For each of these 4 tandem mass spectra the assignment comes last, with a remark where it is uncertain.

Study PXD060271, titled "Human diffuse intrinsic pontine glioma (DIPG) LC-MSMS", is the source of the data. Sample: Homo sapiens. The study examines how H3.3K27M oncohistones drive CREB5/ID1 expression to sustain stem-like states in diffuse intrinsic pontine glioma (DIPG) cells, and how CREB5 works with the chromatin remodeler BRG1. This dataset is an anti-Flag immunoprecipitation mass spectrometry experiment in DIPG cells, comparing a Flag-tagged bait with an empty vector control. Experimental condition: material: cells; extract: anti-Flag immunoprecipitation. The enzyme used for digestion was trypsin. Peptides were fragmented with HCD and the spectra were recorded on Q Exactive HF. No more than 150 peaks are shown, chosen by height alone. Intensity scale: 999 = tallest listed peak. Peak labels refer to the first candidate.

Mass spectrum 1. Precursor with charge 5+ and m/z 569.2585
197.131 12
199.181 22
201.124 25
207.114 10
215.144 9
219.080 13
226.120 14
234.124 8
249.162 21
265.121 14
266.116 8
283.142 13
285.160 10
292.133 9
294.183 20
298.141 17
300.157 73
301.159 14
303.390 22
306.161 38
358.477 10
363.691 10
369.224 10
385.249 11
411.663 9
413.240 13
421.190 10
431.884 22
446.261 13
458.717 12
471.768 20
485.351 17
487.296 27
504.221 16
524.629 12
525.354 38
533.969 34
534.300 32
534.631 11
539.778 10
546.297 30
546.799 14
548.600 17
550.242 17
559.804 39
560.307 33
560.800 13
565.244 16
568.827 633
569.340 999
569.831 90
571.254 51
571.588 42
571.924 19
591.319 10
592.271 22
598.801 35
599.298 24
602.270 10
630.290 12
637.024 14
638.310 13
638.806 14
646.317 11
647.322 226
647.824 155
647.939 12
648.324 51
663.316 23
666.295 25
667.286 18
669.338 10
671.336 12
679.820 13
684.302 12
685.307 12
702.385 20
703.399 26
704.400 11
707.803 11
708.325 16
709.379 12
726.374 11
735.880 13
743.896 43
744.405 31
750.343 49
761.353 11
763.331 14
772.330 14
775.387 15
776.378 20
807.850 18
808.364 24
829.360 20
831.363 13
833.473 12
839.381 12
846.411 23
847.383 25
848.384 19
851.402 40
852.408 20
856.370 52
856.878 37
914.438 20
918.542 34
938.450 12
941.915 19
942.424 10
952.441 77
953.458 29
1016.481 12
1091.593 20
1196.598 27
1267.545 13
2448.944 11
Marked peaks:
294.183 y(2)
726.374 y(5)
363.691 y(5)++
1267.545 y(10)
707.803 y(11)++
772.330 y(12)++
807.850 y(13)++
856.370 y(14)++
571.254 y(14)+++
941.915 y(16)++
684.302 b(6)
763.331 y(12)-H2O++
847.383 y(14)-H2O++
283.142 b(3)-H2O
666.295 b(6)-H2O
667.286 b(6)-NH3
829.360 b(7)-H2O
571.588 y(14)+++ 13C
571.924 y(14)+++ 13C2
856.878 y(14)++ 13C
942.424 y(16)++ 13C
Peptide call: QATYGYYLGNPAEFHDSSDH[Carbamidomethyl]HTFK
Estimated confidence: 15%
Runners-up: QATYGYYLGNPAEFHDSSDHH[Carbamidomethyl]TFK (15%)
The fragments leave the site open.

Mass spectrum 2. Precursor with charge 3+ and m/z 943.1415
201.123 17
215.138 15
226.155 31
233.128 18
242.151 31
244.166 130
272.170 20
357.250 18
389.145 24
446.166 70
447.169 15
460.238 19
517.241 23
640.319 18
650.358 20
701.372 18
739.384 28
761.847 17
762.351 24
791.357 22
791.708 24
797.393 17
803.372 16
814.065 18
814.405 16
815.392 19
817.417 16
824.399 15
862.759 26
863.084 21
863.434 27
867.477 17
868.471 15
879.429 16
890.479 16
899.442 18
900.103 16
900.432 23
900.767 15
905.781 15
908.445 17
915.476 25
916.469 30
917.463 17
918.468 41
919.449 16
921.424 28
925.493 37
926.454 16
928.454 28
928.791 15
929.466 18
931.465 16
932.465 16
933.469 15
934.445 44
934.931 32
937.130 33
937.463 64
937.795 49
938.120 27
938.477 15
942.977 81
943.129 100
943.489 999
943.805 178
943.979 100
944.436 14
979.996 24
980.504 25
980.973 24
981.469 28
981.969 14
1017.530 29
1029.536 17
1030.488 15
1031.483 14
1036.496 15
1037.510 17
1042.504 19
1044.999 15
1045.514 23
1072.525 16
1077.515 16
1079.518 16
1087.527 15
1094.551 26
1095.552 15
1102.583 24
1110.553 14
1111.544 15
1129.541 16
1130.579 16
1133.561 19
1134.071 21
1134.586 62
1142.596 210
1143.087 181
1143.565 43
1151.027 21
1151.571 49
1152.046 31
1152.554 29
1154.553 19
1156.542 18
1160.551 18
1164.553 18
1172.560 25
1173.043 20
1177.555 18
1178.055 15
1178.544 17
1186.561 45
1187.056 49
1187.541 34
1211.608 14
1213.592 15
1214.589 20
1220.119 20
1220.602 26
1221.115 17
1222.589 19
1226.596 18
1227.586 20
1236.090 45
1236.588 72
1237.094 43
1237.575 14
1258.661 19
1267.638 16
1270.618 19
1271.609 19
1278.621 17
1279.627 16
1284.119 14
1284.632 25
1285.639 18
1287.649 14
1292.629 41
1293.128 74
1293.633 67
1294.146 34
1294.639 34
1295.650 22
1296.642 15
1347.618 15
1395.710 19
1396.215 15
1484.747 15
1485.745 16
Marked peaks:
244.166 y(2)
357.250 y(3)
980.973 y(17)++
1044.999 y(18)++
1094.551 y(19)++
1151.571 y(20)++
1220.119 y(21)++
862.759 y(22)+++
242.151 b(2)
640.319 b(5)
739.384 b(6)
867.477 b(7)
761.847 b(12)++
1151.027 b(19)++
1186.561 b(20)++
1236.090 b(21)++
1292.629 b(22)++
226.155 y(2)-H2O
1036.496 y(18)-NH3++
1211.608 y(21)-NH3++
1284.632 y(22)-H2O++
1077.515 b(18)-H2O++
1177.555 b(20)-H2O++
1227.586 b(21)-NH3++
1284.119 b(22)-NH3++
937.130 p-H2O+++
937.463 p-NH3+++
762.351 b(12)++ 13C
937.795 p-NH3+++ 13C
981.469 y(17)++ 13C
981.969 y(17)++ 13C2
1178.055 b(20)-H2O++ 13C
1187.056 b(20)++ 13C
1236.588 b(21)++ 13C
1237.094 b(21)++ 13C2
1293.128 b(22)++ 13C
1293.633 b(22)++ 13C2
Peptide call: IQFHNVKPEYLDAYNSLTEAVLPK with a potassium ion in place of a proton (+37.956 Da) (unlocalised)
Estimated confidence: 40%

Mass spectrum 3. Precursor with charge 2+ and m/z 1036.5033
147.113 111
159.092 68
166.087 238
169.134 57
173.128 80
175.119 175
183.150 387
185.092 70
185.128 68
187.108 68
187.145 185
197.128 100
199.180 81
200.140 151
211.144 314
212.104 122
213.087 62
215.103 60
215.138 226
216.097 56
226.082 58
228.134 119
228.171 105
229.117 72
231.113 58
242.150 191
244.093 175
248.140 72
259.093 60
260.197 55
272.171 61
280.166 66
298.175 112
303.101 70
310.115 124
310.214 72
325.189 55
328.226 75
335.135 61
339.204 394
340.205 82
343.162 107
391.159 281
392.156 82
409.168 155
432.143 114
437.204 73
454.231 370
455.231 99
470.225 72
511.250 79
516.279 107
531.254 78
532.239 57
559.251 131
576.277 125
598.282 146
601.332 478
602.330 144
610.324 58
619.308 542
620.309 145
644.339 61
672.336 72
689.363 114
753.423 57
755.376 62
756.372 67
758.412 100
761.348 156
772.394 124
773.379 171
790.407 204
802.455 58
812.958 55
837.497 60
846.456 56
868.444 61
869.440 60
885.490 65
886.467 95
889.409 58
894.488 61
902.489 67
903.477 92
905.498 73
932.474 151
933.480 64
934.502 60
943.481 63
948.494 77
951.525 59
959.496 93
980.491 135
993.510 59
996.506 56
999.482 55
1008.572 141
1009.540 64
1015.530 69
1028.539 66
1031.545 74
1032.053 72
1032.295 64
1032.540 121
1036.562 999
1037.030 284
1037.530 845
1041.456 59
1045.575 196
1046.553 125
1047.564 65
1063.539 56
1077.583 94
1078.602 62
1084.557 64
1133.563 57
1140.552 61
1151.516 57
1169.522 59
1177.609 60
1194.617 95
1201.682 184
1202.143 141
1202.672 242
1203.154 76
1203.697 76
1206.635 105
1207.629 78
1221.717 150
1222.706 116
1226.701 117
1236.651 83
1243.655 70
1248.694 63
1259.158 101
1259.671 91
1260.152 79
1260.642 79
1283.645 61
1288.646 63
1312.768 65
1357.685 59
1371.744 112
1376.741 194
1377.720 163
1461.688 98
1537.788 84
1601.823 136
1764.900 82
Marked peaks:
166.087 y(1)
409.168 y(3)
619.308 y(5)
1041.456 y(9)
1169.522 y(10)
215.138 b(2)
328.226 b(3)
790.407 b(7)
903.477 b(8)
1031.545 b(9)
1194.617 b(10)
391.159 y(3)-H2O
1151.516 y(10)-H2O
197.128 b(2)-H2O
310.214 b(3)-H2O
610.324 b(6)-NH3
772.394 b(7)-H2O
773.379 b(7)-NH3
885.490 b(8)-H2O
886.467 b(8)-NH3
187.145 a(2)
335.135 internal-GNY
339.204 internal-PLQ
454.231 internal-DPLQ
340.205 internal-PLQ 13C
455.231 internal-DPLQ 13C
620.309 y(5) 13C
Peptide call: TILQGNYIQYSGDPLQDF
Estimated confidence: 99%
Organism: Homo sapiens | Order not fixed by the main ion series: T1-I2, Q4-Y7, S11-D13, P14-L15, Q16-D17

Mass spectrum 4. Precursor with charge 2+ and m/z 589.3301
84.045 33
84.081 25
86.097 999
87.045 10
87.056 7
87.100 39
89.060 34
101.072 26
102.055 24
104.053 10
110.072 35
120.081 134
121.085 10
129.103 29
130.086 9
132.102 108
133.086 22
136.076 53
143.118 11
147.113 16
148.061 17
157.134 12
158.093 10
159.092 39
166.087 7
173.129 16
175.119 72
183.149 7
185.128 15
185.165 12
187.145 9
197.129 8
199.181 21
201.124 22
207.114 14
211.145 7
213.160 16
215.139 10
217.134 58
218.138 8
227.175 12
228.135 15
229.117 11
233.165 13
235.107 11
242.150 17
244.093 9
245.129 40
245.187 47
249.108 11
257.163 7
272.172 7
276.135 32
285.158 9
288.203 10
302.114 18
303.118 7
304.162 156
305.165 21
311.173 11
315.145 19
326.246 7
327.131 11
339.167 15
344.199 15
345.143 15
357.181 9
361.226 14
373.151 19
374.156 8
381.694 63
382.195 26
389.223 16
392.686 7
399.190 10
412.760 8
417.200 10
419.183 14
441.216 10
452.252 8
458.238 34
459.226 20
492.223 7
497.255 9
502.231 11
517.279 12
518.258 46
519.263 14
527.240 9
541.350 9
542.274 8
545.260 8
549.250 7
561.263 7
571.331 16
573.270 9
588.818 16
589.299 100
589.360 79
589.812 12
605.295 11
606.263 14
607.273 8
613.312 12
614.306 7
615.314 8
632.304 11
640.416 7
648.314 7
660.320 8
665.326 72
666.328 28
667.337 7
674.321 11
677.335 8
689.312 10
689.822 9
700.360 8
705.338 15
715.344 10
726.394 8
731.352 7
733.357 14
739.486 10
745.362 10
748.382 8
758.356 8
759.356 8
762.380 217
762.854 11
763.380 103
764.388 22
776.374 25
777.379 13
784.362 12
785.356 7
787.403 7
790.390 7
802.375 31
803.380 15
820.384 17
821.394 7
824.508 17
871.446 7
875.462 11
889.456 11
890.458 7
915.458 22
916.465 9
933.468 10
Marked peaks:
132.102 y(1)
245.187 y(2)
276.135 b(3)
389.223 b(4)
517.279 b(5)
632.304 b(6)
733.357 b(7)
820.384 b(8)
933.468 b(9)
227.175 y(2)-H2O
715.344 b(7)-H2O
802.375 b(8)-H2O
915.458 b(9)-H2O
101.072 a(2)
361.226 a(4)
173.129 internal-SL-CO
201.124 internal-SL
242.150 internal-IQ
244.093 internal-QD
327.131 internal-QDT-H2O
345.143 internal-QDT
357.181 internal-IQD
417.200 internal-DTSL
84.045 imm Q-NH3
86.097 imm L/I
120.081 imm F
87.100 imm L/I 13C
121.085 imm F 13C
803.380 b(8)-H2O 13C
821.394 b(8) 13C
916.465 b(9)-H2O 13C
Peptide call: AGFIQDTSLIL
Estimated confidence: 95%
Organism: Homo sapiens | Order not fixed by the main ion series: A1-F3